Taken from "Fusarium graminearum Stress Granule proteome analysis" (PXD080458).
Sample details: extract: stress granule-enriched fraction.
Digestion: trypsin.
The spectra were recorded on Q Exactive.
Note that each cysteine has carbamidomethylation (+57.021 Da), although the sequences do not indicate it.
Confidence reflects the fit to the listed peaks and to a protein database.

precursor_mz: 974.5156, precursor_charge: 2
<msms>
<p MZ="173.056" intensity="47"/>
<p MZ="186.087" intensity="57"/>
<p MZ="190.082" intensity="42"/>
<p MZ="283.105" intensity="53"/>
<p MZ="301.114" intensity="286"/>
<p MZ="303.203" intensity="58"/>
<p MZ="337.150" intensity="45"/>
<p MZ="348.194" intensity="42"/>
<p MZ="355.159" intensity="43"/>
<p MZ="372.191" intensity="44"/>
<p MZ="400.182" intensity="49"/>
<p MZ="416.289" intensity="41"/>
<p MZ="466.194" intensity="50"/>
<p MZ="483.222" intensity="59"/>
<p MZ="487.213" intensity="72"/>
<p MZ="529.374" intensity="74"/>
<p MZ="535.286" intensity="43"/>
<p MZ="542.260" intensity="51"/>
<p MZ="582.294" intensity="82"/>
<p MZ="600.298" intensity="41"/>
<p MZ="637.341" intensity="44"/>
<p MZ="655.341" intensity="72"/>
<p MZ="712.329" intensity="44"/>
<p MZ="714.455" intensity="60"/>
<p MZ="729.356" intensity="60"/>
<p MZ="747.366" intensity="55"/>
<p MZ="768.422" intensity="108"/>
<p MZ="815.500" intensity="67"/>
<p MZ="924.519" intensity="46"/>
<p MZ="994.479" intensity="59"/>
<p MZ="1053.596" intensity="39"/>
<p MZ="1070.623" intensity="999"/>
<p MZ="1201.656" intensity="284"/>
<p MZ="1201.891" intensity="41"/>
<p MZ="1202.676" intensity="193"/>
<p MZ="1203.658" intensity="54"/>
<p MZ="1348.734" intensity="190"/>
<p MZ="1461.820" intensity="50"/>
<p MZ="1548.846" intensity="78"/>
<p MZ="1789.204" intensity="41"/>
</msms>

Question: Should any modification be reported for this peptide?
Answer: No modification to report.

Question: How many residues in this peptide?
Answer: Its length is 19 residues.

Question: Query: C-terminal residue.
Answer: Lysine, i.e. K.

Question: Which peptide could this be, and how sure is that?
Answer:
1) DGQVSLFMPGTTGQLLGVK: 99%

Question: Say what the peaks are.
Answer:
173.056 → b2
186.087 → internal GQ
283.105 → b3-H2O
301.114 → b3
303.203 → y3
348.194 → internal SLF
372.191 → a4
400.182 → b4
416.289 → y4
487.213 → b5
529.374 → y5
542.260 → internal PGTTGQ
582.294 → b6-H2O
600.298 → b6
714.455 → y7
729.356 → b7-H2O
747.366 → b7
815.500 → y8
1053.596 → y11-NH3
1070.623 → y11
1201.656 → y12
1348.734 → y13
1461.820 → y14
1548.846 → y15

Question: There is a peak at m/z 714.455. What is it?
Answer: Peak m/z 714.455 -> y7: the last 7 residues (GQLLGVK), charge 1+.

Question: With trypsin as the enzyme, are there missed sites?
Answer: No, none.

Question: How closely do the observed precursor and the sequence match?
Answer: m/z calculated: 974.5141. Resulting error: +1.6 ppm.

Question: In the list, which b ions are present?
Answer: b2, b3, b4, b5, b6 and b7.